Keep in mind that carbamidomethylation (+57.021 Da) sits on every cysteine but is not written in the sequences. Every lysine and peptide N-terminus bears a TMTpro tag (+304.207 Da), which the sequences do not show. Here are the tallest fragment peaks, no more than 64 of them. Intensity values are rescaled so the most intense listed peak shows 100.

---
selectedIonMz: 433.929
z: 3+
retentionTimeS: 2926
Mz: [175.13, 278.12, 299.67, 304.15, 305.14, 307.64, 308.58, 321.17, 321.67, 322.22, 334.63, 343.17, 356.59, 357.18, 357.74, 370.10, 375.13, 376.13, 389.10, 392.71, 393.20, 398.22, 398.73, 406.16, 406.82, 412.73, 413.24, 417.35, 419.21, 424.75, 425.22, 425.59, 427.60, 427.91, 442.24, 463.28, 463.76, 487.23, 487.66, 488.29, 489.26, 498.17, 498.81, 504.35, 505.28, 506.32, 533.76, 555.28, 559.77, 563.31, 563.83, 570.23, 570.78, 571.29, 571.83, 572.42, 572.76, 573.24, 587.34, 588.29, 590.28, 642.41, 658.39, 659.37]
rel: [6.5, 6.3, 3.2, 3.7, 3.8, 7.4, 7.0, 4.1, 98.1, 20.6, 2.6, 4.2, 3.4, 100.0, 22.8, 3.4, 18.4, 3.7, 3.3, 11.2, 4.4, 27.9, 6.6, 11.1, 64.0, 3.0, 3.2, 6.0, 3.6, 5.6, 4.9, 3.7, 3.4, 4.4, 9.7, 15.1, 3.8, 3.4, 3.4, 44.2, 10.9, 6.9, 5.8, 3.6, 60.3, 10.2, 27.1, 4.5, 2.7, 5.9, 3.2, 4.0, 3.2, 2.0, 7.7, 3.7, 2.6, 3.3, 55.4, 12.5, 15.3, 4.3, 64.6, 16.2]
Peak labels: 175.13 (y1 +R); 304.15 (y2 +E); 375.13 (y3 +A); 488.29 (y4 +L); 587.34 (y5 +V); 658.39 (y6 +A); 398.22 (y7++ +H); 406.16 (b1 +T); 505.28 (b2 +V); 642.41 (b3 +H); 321.67 (b3++); 357.18 (b4++ +A); 406.82 (b5++ +V); 463.28 (b6++ +L); 498.81 (b7++ +A); 563.31 (b8++ +E); 376.13 (y3 M+1); 489.26 (y4 M+1); 506.32 (b2 M+1); 588.29 (y5 M+1); 659.37 (y6 M+1)
Matches:
1) TVHAVLAER [99%]
Mods: only the fixed ones | Chemical formula: C51[13C]7H99N15[15N]2O16 | Monoisotopic mass: 1298.7631 Da | Share of listed intensity explained: 71% | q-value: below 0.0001 | Species: Streptomyces formicae | Observed mass: 1298.765 Da | Order taken from the database: none

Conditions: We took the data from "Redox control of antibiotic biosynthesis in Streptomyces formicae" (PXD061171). Sampled organism(s): Streptomyces formicae. Sample conditions: material: whole-cell biomass; medium: SFM agar; time: 5 days growth. Protein digestion was performed with trypsin. Instrument: Orbitrap Eclipse (fragmentation by CID). Fragments were measured at unit resolution, so match them within 0.5 m/z.